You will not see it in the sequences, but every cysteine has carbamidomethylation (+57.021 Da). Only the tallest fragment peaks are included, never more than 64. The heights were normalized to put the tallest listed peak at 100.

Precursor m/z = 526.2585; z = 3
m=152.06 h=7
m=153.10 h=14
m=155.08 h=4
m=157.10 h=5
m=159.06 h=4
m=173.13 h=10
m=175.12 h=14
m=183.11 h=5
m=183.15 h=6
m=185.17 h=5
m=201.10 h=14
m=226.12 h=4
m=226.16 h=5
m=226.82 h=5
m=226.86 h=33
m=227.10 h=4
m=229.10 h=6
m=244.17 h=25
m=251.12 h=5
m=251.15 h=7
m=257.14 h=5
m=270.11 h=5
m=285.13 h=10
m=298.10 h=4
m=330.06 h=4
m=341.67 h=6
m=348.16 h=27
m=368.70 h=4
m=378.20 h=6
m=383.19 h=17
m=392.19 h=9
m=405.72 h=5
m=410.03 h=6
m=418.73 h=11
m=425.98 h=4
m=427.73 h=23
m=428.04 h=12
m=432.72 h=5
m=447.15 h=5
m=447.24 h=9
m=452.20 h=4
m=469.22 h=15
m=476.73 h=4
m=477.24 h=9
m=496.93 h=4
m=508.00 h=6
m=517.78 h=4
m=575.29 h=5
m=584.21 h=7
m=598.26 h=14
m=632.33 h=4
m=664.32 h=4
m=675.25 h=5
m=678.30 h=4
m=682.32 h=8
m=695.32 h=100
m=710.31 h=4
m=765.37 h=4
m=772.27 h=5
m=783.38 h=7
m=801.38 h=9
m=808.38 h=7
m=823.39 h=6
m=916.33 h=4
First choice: HFKPGDTVPEMYR
Estimated probability: 99%
Formula: C71H105N19O20S; Calculated mass: 1575.7504 Da; Error: +2.1 ppm; Explained intensity: 45%; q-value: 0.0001
Annotation:
155.08  PG internal
175.12  y1
226.16  KP internal
227.10  PE internal
257.14  a2
270.11  PGD internal
285.13  b2
341.67  b6++
348.16  y5++
383.19  b7-H2O++
392.19  b7++
432.72  b8-H2O++
452.20  y3-NH3
469.22  y3
598.26  y4
664.32  b6-H2O
678.30  y5-NH3
682.32  b6
695.32  y5
765.37  b7-H2O
783.38  b7

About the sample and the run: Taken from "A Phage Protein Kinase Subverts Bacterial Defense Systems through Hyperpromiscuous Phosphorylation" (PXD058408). Organism: Escherichia coli. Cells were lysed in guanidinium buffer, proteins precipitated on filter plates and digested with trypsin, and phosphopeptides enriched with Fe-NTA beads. Sample details: material: cells. Digest: trypsin. The fragmentation method was HCD.